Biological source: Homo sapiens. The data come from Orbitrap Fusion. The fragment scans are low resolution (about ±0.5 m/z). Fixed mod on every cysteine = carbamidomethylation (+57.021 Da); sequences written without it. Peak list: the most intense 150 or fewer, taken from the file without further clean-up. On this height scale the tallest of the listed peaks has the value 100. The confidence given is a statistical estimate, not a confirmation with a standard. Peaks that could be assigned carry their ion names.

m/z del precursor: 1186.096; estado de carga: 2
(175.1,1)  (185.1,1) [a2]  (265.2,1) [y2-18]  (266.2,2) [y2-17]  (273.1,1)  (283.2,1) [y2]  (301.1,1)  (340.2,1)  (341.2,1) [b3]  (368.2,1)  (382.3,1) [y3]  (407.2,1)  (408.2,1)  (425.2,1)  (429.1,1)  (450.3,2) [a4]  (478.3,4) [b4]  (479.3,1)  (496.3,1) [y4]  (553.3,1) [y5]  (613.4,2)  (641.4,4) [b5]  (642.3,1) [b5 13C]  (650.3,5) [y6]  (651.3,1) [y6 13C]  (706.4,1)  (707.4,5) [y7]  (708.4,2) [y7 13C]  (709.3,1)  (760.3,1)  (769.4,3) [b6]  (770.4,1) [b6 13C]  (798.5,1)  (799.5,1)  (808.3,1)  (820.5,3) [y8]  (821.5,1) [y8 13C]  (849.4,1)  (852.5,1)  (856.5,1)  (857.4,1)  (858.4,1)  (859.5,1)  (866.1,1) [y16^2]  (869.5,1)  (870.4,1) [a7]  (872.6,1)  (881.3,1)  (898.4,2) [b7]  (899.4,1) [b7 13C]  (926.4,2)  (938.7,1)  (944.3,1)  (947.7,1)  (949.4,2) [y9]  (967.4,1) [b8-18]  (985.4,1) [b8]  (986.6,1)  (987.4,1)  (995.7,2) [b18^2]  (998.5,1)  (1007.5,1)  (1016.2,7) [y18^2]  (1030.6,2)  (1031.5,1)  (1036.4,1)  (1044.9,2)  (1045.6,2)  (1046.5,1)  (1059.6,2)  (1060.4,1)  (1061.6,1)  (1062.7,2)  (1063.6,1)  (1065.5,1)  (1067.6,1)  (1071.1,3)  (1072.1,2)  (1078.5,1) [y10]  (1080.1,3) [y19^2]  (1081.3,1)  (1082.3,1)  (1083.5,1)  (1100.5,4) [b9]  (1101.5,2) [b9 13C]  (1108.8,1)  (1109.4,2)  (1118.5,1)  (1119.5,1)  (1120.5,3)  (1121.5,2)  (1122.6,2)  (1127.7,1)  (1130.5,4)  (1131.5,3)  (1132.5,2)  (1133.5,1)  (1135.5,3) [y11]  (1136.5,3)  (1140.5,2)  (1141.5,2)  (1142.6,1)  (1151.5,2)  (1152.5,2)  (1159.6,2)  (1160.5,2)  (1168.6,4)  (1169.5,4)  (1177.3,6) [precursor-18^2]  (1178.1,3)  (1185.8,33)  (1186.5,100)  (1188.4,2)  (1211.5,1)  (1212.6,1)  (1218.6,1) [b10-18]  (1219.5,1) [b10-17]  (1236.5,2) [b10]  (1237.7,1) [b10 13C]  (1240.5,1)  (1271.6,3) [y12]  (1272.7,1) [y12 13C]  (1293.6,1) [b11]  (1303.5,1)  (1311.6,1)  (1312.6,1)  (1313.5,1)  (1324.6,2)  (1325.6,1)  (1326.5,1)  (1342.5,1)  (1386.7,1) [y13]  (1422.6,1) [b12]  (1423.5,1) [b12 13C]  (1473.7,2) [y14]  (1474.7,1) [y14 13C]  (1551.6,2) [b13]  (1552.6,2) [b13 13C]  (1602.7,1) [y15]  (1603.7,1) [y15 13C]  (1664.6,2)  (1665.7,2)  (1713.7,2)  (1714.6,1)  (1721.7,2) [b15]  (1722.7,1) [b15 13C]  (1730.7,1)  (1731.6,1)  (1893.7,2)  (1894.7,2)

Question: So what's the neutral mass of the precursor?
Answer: Evaluating 2 × (m/z − 1.00728) gives 2370.177 Da.

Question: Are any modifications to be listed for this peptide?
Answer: Yes. The peptide carries the following: a heavy SILAC label on K10 and a heavy SILAC label on K21.

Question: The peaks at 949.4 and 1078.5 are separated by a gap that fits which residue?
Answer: The residue mass of glutamate (E) is 129.0, which matches the gap of 129.1.

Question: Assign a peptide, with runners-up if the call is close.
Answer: VLQHYQESDK[Label:13C(6)15N(2)]GEELGPGNVQK[Label:13C(6)15N(2)] (almost certain, 99%)